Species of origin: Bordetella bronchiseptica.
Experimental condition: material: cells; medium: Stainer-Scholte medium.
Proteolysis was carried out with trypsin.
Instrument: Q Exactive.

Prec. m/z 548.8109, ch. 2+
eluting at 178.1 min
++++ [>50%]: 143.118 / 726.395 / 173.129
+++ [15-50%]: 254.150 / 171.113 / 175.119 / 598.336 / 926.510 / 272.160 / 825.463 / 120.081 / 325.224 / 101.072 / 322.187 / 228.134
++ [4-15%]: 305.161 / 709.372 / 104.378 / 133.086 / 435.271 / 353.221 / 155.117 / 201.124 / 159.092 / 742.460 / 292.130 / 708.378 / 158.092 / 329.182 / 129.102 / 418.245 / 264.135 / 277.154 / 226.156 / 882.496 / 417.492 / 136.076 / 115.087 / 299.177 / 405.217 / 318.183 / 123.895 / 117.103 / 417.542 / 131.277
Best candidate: GLTVQYLFR - 99%
Calculated monoisotopic mass: 1095.6077 Da; Precursor error: -0.4 ppm; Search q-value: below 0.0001; Species: Bordetella bronchiseptica; Precursor neutral mass: 1095.607 Da; Residues whose order the peaks leave open: G1-L2
Matched peaks: 101.072 imm. Q, 120.081 imm. F, 136.076 imm. Y, 143.118 a2, 158.092 y1-NH3, 171.113 b2, 173.129 internal-TV-CO, 175.119 y1, 201.124 internal-TV, 228.134 internal-VQ, 254.150 b3-H2O, 264.135 internal-QY-CO, 272.160 b3, 277.154 internal-YL, 292.130 internal-QY, 305.161 y2-NH3, 322.187 y2, 329.182 internal-TVQ, 353.221 b4-H2O, 418.245 y3-NH3, 435.271 y3, 598.336 y4, 709.372 y5-NH3, 726.395 y5, 825.463 y6, 926.510 y7